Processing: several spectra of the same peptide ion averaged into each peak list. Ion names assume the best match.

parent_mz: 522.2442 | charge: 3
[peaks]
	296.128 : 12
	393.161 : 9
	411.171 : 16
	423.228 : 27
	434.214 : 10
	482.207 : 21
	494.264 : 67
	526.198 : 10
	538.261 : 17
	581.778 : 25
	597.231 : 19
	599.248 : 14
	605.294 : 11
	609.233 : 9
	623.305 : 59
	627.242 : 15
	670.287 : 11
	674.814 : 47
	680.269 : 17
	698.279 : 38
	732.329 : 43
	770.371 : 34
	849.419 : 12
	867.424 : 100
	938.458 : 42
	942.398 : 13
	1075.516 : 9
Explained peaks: y3 +TFR at 423.23, y4 +A at 494.26, y5 +E at 623.31, y6 +F at 770.37, y7 +P at 867.42, y7 2+ at 434.21, y8 +A at 938.46, y9 +H at 1075.52, y9 2+ at 538.26, y10 2+ +S at 581.78, y11 2+ +W at 674.81, y12 2+ +D at 732.33, b5 at 627.24, b6 +A at 698.28, b8 +PF at 942.40, y5-H2O at 605.29, y7-H2O at 849.42, b5-H2O at 609.23, b6-H2O at 680.27, a5 at 599.25, a6 at 670.29, internal SHA at 296.13, internal WSH-H2O at 393.16, internal WSH at 411.17, internal WSHA at 482.21, internal DWSH at 526.20
Putative peptide: TDWSHAPFEATFR (firm)
Modifications: none
Molecular formula: C72H97N19O21
Calculated monoisotopic mass: 1563.7106 Da
Share of listed intensity explained: 97%
Bond coverage: 10 of 12

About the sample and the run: Derived from Zea mays. Fragmentation type: CID.